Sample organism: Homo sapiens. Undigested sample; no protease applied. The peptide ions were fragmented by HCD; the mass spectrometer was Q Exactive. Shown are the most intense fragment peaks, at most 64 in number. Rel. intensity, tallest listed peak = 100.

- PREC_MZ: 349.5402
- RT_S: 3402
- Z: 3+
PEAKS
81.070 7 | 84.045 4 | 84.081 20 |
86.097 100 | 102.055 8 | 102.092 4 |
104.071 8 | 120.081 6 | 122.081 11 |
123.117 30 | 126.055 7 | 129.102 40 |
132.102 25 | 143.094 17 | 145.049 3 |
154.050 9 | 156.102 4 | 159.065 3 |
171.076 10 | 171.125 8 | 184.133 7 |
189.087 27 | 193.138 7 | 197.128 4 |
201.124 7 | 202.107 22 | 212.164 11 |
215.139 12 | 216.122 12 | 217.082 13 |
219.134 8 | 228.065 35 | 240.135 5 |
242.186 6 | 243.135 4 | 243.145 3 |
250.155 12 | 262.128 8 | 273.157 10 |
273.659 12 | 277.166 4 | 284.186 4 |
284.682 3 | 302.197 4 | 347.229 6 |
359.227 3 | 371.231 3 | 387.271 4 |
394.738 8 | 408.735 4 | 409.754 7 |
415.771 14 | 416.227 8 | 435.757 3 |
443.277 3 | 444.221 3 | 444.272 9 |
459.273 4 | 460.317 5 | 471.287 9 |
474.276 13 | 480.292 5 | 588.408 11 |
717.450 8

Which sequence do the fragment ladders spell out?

The precursor sits at m/z 349.5402 with charge 3+, so the neutral mass is 1045.599 Da.

y series, C-terminal residue first, counted from water plus a proton (19.018):
y1 132.102: +113.084 = L/I
y2 219.134: +87.032 = S
y3 347.229: +128.095 = K
y4 460.317: +113.088 = L/I
y5 588.408: +128.091 = K
y6 717.450: +129.042 = E
Last y -> MH+ (whole peptide): 329.16 = a gap (residues unknown)

Together the steps give {329.16}EKLKSL, with each open stretch written as its mass. Each L may be isoleucine.

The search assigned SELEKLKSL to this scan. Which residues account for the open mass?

Gap 329.16 -> SEL (329.159)
The peptide's calculated mass is 1045.602 Da.

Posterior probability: 98%
Assigned peaks: 86.097 is imm L/I | 189.087 is a2 | 132.102 is y1 | 84.081 is imm K-NH3 | 415.771 is y7++ | 217.082 is b2 | 588.408 is y5 | 471.287 is y8-H2O++ | 717.450 is y6 | 102.055 is imm E | 219.134 is y2 | 201.124 is y2-H2O | 347.229 is y3 | 480.292 is y8++ | 460.317 is y4 | 84.045 is imm E-H2O | 359.227 is y6++ | 371.231 is LEK internal